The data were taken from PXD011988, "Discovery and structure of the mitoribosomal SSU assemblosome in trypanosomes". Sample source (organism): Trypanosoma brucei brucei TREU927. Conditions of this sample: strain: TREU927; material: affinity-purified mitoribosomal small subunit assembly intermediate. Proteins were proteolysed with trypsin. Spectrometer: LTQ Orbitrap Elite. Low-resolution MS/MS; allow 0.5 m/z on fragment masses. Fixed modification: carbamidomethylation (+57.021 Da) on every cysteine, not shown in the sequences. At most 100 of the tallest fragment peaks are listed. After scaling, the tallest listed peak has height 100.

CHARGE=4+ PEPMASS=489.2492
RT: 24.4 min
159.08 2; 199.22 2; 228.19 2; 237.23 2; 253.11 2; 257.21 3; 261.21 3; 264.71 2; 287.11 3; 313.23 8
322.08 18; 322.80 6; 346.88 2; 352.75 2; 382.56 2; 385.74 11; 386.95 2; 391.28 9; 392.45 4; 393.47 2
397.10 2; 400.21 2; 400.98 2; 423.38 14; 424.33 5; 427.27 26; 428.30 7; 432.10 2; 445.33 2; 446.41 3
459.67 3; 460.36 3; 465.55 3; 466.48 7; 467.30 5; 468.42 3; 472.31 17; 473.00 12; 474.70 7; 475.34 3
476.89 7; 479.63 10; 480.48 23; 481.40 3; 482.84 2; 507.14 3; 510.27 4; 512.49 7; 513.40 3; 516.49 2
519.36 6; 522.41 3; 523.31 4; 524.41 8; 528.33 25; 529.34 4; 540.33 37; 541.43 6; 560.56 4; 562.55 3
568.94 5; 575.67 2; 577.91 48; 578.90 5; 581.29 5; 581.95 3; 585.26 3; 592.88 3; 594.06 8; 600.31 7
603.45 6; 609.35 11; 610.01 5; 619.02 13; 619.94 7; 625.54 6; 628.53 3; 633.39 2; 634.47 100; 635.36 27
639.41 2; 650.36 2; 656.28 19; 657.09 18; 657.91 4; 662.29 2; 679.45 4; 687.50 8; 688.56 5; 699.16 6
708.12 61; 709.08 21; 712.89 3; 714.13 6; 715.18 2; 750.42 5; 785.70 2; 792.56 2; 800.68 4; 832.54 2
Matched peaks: y3 +PFK 391.28, y4 +H 528.33, y9^2+ 577.91, y9^3+ 385.74, y10^2+ +I 634.47, y10^3+ 423.38, y11^2+ +F 708.12, y11^3+ 472.31, b3 +RVG 313.23, b4 +N 427.27, b5 +I 540.33, b6 +F 687.50, b11^2+ 656.28, a2 228.19, b4 13C 428.30, y4 13C 529.34, b5 13C 541.43
Leading candidate: RVGNIFIVHCDDHPFK, probability 0.99
Molecular formula: C88H132N26O23S
Backbone bonds with an ion: 8 of 15
Protein: Ribosomal protein L30 ferredoxin-like fold domain-containing protein (Tb09.211.0230, Q38ED8)
Residues: 61-76
Protein's organism: Trypanosoma brucei
Observed mass: 1952.968 Da